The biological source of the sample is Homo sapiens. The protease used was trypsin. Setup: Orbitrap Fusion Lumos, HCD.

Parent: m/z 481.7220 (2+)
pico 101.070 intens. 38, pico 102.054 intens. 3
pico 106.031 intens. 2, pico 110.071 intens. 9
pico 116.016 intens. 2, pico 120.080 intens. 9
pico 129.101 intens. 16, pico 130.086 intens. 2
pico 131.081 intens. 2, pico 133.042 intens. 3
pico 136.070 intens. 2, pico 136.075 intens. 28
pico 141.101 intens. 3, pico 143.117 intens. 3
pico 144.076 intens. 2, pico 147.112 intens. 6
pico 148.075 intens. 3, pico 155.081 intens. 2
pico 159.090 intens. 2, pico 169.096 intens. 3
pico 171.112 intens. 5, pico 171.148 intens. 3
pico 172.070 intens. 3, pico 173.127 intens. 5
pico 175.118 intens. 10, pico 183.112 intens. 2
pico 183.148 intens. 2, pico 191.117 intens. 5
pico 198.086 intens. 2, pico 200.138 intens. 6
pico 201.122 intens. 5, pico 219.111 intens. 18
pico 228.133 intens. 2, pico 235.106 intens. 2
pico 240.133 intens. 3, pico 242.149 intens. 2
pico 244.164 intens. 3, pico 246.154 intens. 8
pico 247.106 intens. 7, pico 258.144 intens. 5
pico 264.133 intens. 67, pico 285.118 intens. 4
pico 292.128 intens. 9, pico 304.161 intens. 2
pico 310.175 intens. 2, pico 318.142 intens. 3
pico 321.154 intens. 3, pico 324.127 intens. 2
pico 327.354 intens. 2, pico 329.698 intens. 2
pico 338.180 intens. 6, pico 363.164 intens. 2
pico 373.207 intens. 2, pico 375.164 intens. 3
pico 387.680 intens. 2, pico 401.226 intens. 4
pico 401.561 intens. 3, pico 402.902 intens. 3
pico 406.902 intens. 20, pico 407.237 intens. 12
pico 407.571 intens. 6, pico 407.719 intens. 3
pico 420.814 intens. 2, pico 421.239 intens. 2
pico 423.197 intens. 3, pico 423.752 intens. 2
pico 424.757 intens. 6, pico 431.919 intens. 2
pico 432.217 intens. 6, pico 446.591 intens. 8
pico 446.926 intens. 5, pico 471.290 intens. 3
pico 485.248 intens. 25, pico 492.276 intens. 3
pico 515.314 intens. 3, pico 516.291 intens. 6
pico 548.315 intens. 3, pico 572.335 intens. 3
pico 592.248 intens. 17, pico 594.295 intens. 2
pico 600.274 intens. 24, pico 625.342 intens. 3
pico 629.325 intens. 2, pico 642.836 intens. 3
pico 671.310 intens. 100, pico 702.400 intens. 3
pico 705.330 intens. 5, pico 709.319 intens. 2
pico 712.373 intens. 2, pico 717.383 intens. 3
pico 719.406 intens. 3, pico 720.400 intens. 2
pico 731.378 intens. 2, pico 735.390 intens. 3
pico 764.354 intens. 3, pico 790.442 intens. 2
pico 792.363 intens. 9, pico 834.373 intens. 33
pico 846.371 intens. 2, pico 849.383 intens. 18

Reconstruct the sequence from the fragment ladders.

The precursor at m/z 481.7220, charge 2+, has a neutral mass of 961.429 Da.

For the y series, read from the C-terminus and start from water plus a proton (19.018):
y1 175.118: +156.100 = R
y2 338.180: +163.062 = Y
y3 485.248: +147.068 = F
y4 600.274: +115.026 = D
y5 671.310: +71.036 = A
y6 834.373: +163.063 = Y
From the last y ion to the whole peptide (MH+): 128.06 = A with the terminal +57.02

From a start of one proton (1.007), the b ions read from the N-terminal end:
b2 292.128: +291.121 = perhaps Q + Y (order unknown)
b3 363.164: +71.036 = A

Matched to [Carbamidomethyl]-AYADFYR, 961.429 Da calc.

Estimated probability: 0.85
Assignments: a1 at 101.070, immonium F at 120.080, immonium Y at 136.075, y1 at 175.118, int. YA at 235.106, a2 at 264.133, b2 at 292.128, y2-NH3 at 321.154, y2 at 338.180, b3 at 363.164, y3 at 485.248, y4 at 600.274, y5 at 671.310, y6 at 834.373